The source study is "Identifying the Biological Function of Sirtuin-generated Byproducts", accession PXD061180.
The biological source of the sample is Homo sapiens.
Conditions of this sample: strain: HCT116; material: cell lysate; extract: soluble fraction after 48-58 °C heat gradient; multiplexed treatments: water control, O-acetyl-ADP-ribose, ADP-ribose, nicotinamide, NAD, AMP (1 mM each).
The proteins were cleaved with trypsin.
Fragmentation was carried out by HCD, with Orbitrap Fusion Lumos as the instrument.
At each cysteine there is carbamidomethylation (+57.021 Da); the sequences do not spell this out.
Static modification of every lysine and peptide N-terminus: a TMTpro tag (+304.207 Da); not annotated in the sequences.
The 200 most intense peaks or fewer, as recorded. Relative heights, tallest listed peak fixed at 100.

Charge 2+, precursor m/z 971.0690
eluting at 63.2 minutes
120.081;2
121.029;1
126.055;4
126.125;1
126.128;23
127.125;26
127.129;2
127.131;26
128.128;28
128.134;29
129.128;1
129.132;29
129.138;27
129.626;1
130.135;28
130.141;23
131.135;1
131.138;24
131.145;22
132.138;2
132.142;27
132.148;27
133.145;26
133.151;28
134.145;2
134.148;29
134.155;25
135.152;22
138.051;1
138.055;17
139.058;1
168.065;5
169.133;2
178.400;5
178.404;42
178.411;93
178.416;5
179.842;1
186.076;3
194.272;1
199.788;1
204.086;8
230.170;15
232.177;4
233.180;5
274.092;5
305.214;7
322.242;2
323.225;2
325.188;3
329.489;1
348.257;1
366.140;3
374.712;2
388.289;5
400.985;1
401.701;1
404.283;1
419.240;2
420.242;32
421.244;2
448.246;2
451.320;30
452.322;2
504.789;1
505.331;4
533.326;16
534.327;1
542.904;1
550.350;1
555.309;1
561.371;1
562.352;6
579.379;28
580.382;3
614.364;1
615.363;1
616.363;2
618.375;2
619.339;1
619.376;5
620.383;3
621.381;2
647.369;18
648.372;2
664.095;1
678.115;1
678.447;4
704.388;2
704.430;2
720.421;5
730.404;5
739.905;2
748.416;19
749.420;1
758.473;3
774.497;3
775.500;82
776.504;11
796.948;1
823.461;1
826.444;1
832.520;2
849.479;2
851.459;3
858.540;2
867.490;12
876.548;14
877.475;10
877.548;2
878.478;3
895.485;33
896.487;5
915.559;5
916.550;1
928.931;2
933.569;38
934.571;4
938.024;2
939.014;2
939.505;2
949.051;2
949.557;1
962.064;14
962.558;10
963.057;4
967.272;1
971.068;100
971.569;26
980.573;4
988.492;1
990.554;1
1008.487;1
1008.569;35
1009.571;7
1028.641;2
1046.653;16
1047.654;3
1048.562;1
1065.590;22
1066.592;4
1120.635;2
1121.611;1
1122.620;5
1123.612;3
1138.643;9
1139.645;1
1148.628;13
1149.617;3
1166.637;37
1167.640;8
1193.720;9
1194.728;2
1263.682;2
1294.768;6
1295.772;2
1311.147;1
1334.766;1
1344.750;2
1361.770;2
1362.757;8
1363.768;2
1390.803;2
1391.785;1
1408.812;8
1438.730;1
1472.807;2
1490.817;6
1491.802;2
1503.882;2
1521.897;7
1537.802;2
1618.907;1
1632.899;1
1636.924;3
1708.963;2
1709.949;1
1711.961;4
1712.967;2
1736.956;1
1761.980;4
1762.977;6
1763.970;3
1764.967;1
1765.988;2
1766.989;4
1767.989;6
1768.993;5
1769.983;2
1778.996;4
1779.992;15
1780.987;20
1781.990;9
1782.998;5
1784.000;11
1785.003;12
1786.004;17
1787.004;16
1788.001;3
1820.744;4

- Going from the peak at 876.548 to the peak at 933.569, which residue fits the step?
  The interval measures 57.021 and matches glycine (G), residue mass 57.021.

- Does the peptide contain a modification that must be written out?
  No, there is none to report.

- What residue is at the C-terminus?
  Lysine, written K.

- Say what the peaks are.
  imm(F) at 120.081, reporter at 126.125, reporter at 126.128, reporter at 127.125, reporter at 127.129, reporter at 127.131, reporter at 128.128, reporter at 128.134, reporter at 129.128, reporter at 129.132, reporter at 129.138, reporter at 130.135, reporter at 130.141, reporter at 131.135, reporter at 131.138, reporter at 131.145, reporter at 132.138, reporter at 132.142, reporter at 132.148, reporter at 133.145, reporter at 133.151, reporter at 134.145, reporter at 134.148, reporter at 134.155, reporter at 135.152, intact tag at 305.214, int PVQ at 325.188, b1 at 420.242, b1 isotope at 421.244, y1 at 451.320, y1 isotope at 452.322, a2 at 505.331, b2 at 533.326, b2 isotope at 534.327, y2-18 at 561.371, y2-17 at 562.352, y2 at 579.379, y2 isotope at 580.382, a3 at 619.376, a3 isotope at 620.383, a3 2nd isotope at 621.381, b3 at 647.369, b3 isotope at 648.372, y3 at 678.447, a4 at 720.421, b4-18 at 730.404, b4 at 748.416, b4 isotope at 749.420, y4-17 at 758.473, y4 at 775.500, y4 isotope at 776.504, y5-18 at 858.540, a5 at 867.490, y5 at 876.548, b5-18 at 877.475, y5 isotope at 877.548, b5-18 isotope at 878.478, b5 at 895.485, b5 isotope at 896.487, y6-18 at 915.559, y6-17 at 916.550, y6 at 933.569, y6 isotope at 934.571, parent-18(2+) at 962.064, parent-18(2+) isotope at 962.558, parent-18(2+) 2nd isotope at 963.057, parent(2+) at 971.068, parent(2+) isotope at 971.569, a6 at 980.573, b6-18 at 990.554, b6 at 1008.569, b6 isotope at 1009.571, y7-18 at 1028.641, y7 at 1046.653, y7 isotope at 1047.654, b7-17 at 1048.562, b7 at 1065.590, b7 isotope at 1066.592, a8 at 1138.643, a8 isotope at 1139.645, b8-18 at 1148.628, b8-17 at 1149.617, b8 at 1166.637, b8 isotope at 1167.640, y8 at 1193.720, y8 isotope at 1194.728, b9 at 1263.682, y9 at 1294.768, y9 isotope at 1295.772, a10 at 1334.766, b10-18 at 1344.750, b10 at 1362.757, b10 isotope at 1363.768, y10-18 at 1390.803, y10-17 at 1391.785, y10 at 1408.812, b11-18 at 1472.807, b11 at 1490.817, y11-18 at 1503.882, y11 at 1521.897

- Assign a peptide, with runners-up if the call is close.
  DINTFLGTPVQK 0.99

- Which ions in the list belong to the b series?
  b1, b2, b3, b4, b5, b6, b7, b8, b9, b10 and b11.

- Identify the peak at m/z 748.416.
  The peak at m/z 748.416 is assigned to b4, which represents the first 4 residues (DINT), charge 1+.

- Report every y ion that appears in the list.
  y1, y2, y3, y4, y5, y6, y7, y8, y9, y10 and y11.